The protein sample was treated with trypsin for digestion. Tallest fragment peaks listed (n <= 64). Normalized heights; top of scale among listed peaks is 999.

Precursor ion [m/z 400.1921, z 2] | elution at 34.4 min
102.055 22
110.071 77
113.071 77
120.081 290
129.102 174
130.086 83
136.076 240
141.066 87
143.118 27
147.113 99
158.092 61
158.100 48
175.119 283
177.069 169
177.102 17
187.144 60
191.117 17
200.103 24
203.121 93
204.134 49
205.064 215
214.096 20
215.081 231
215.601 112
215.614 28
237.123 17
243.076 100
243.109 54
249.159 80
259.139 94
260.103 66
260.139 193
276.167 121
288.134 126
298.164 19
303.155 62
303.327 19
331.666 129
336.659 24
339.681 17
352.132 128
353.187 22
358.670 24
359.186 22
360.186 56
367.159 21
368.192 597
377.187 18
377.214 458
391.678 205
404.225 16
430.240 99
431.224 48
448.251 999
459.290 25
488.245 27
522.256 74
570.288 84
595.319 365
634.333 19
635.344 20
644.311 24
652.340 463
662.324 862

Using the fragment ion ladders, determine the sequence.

Taking the precursor at m/z 400.1921 with its charge of 2+, we get a neutral mass of 798.370 Da.

y ions, from the C-terminus, starting at water plus a proton (19.018):
y1 175.119: +156.101 = R
y2 276.167: +101.048 = T
y3 377.214: +101.047 = T
y4 448.251: +71.037 = A
y5 595.319: +147.068 = F
y6 652.340: +57.021 = G
How far from the last y ion to MH+? 147.04 = M(+15.99)

b ions in order from the N-terminus, measured from a proton (1.007):
b2 205.064: +204.057 = a gap consistent with G + M(+15.99)
b3 352.132: +147.068 = F

The matched peptide reads M[+15.9949]GFATTR and has a calculated mass of 798.369 Da.

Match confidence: confident, 99%
Peak labels:
120.081	Imm-F
141.066	b2-CH4SO
158.092	y1-NH3
175.119	y1
177.069	a2
205.064	b2
259.139	y2-NH3
276.167	y2
288.134	b3-CH4SO
298.164	y5^2
352.132	b3
360.186	y3-NH3
368.192	precursor-CH4SO^2
377.214	y3
391.678	precursor-NH3^2
430.240	y4-H2O
431.224	y4-NH3
448.251	y4
595.319	y5
634.333	y6-H2O
652.340	y6